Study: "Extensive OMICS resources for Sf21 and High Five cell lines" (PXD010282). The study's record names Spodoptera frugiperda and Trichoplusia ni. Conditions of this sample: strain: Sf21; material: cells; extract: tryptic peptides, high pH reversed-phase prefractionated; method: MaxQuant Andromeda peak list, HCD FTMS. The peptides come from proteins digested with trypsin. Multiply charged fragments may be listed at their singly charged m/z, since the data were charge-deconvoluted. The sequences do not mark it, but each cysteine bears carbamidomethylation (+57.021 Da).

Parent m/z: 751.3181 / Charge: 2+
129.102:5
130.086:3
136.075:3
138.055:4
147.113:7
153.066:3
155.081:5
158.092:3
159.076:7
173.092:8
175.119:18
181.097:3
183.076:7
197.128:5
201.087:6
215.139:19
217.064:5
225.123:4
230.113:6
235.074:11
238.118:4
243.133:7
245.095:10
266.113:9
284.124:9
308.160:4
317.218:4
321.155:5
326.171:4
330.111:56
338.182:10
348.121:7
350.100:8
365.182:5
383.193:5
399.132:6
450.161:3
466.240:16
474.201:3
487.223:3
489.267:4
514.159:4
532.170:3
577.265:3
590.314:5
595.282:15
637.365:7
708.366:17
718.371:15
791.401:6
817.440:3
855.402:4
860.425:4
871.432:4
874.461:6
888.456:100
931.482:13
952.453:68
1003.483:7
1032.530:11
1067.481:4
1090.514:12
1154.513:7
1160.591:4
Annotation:
136.075  Y immonium
158.092  y1-NH3
173.092  a2
175.119  y1
183.076  b2-H2O
201.087  b2
215.139  LE-CO internal
217.064  M(+15.99)S-H2O internal
225.123  LE-H2O internal
235.074  M(+15.99)S internal
243.133  LE internal
245.095  PM(+15.99) internal
284.124  b3-CH4SO
321.155  y2-NH3
330.111  b3-H2O
338.182  y2
348.121  b3
350.100  M(+15.99)SD internal
466.240  y3
487.223  PM(+15.99)LE internal
532.170  b5-H2O
595.282  y4
708.366  y5
791.401  y6-CH4SO
855.402  y6
888.456  y7-CH4SO
952.453  y7
1003.483  y8-CH4SO
1067.481  y8
1090.514  y9-CH4SO
1154.513  y9
Interpretation: EAM(+15.99)SDPM(+15.99)LEQYR, probability 99%
Mods: oxidation on M3 and oxidation on M7 | Chemical formula: C61H96N16O24S2 | Cleavages seen: 10 of 11 | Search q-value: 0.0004